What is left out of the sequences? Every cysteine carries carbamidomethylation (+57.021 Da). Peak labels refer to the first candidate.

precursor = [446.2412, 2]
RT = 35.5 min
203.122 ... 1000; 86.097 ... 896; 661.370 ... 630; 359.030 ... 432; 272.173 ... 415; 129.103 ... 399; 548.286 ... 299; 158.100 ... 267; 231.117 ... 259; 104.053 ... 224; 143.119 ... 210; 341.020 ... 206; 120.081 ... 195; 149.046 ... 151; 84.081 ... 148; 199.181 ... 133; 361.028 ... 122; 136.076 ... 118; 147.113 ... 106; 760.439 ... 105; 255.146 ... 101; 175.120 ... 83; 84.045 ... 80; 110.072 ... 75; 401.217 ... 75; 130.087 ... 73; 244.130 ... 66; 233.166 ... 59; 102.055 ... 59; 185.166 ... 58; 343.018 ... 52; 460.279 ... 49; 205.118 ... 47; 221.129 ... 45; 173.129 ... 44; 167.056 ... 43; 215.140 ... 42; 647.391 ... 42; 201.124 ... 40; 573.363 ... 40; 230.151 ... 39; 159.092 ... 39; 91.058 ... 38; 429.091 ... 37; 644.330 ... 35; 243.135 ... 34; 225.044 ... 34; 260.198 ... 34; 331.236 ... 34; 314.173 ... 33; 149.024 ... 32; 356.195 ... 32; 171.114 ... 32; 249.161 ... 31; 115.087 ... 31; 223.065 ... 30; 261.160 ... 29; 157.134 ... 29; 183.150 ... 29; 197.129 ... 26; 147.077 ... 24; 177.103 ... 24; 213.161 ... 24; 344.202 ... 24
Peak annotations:
84.045  Imm-E-H2O
86.097  Imm-L/I
102.055  Imm-E
104.053  Imm-M
120.081  Imm-F
175.120  y1+
185.166  int. VL-CO
203.122  a2+
213.161  int. VL
231.117  b2+
233.166  int. LF-CO
255.146  y2-NH3+
261.160  int. LF
272.173  y2+
344.202  b3+
401.217  y3+
548.286  y4+
661.370  y5+
760.439  y6+
Putative IDs:
  MVLFEPR (confidence 0.99)
Modified residues: none; Calculated mass: 890.4684 Da; Mass error: -0.6 ppm; Share of listed intensity explained: 56%; Order not shown by the fragments: none

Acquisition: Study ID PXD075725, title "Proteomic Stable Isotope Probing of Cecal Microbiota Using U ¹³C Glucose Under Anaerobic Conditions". Sample conditions: organism: mouse cecal microbiota; treatment: 100% U-13C glucose labelling; medium: deoxygenated M9 medium with 0.3 g/L sodium thioglycolate; setting: anaerobic incubation. Peptides were produced with trypsin as the protease. Run on Orbitrap Fusion Lumos, fragmented with HCD.